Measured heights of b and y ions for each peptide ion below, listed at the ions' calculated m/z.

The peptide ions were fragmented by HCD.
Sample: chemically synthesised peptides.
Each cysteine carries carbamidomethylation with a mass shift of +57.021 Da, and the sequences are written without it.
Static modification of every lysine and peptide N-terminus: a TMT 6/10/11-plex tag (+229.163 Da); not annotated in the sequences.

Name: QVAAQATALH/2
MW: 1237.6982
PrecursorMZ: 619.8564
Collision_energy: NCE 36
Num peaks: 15
156.077 999 y(1)
269.161 190 y(2)
340.198 50 y(3)
358.229 120 b(1)
457.297 150 b(2)
512.283 20 y(5)
528.334 280 b(3)
599.371 280 b(4)
711.378 10 y(7)
727.430 280 b(5)
798.467 220 b(6)
881.484 100 y(9)
899.515 240 b(7)
970.552 270 b(8)
1083.636 120 b(9)

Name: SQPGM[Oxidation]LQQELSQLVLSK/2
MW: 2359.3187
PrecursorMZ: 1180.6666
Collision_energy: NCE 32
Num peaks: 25
317.202 230 b(1)
376.276 390 y(1)
445.261 999 b(2)
463.308 619 y(2)
542.314 30 b(3)
576.392 669 y(3)
599.335 80 b(4)
675.460 320 y(4)
746.370 120 b(5)
788.544 200 y(5)
859.455 100 b(6)
916.603 130 y(6)
958.540 250 y(15)++
987.513 120 b(7)
1003.635 280 y(7)
1022.569 40 y(16)++
1115.572 60 b(8)
1244.614 70 b(9)
1245.762 90 y(9)
1357.698 60 b(10)
1373.820 80 y(10)
1501.879 70 y(11)
1572.789 20 b(12)
1685.873 20 b(13)
1916.072 50 y(15)

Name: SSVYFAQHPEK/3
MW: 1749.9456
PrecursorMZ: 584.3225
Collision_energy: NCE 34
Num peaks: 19
301.689 150 y(3)++
317.202 10 b(1)
370.219 140 y(4)++
376.276 170 y(1)
404.234 20 b(2)
434.248 10 y(5)++
469.766 20 y(6)++
503.303 90 b(3)
505.318 110 y(2)
543.301 10 y(7)++
575.298 120 b(8)++
602.371 999 y(3)
666.366 220 b(4)
739.430 60 y(4)
813.434 150 b(5)
867.489 10 y(5)
884.472 180 b(6)
1012.530 320 b(7)
1149.589 20 b(8)

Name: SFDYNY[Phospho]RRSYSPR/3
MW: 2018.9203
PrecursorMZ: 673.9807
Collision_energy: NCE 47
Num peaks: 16
175.119 539 y(1)
272.172 420 y(2)
317.202 350 b(1)
359.204 180 y(3)
383.204 20 y(6)++
464.271 200 b(2)
522.267 160 y(4)
579.298 999 b(3)
609.299 290 y(5)
628.271 30 b(7)++
721.322 20 y(10)++
742.361 110 b(4)
852.370 40 y(12)++
856.404 110 b(5)
874.885 20 b(11)++
1099.433 30 b(6)

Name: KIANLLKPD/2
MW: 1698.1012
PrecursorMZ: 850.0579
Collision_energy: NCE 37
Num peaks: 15
231.098 40 y(2)
443.300 40 b(4)++
499.842 60 b(5)++
556.384 60 b(6)++
587.428 320 b(1)
588.355 90 y(3)
700.512 90 b(2)
735.013 999 b(7)++
771.549 80 b(3)
783.539 30 b(8)++
814.524 30 y(5)
885.592 190 b(4)
928.567 30 y(6)
998.676 190 b(5)
1111.760 190 b(6)

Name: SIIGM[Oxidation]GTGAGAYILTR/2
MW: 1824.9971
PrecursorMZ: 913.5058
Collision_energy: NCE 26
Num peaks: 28
175.119 390 y(1)
276.167 150 y(2)
317.202 380 b(1)
389.251 130 y(3)
430.286 769 b(2)
502.335 70 y(4)
543.370 999 b(3)
600.392 230 b(4)
747.427 180 b(5)
755.408 40 y(15)++
793.457 200 y(7)
804.449 80 b(6)
864.494 70 y(8)
905.496 270 b(7)
921.515 290 y(9)
962.518 60 b(8)
1022.563 100 y(10)
1033.555 110 b(9)
1079.584 310 y(11)
1161.614 150 b(11)
1226.620 80 y(12)
1283.641 500 y(13)
1324.677 130 b(12)
1396.725 330 y(14)
1437.761 110 b(13)
1509.809 80 y(15)
1550.845 80 b(14)
1651.893 80 b(15)

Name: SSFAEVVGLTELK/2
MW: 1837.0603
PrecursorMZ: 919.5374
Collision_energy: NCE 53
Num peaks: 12
317.202 929 b(1)
376.276 230 y(1)
404.234 999 b(2)
489.360 120 y(2)
551.303 769 b(3)
618.402 30 y(3)
622.340 609 b(4)
719.450 20 y(4)
751.382 769 b(5)
850.451 130 b(6)
949.519 30 b(7)
1006.541 30 b(8)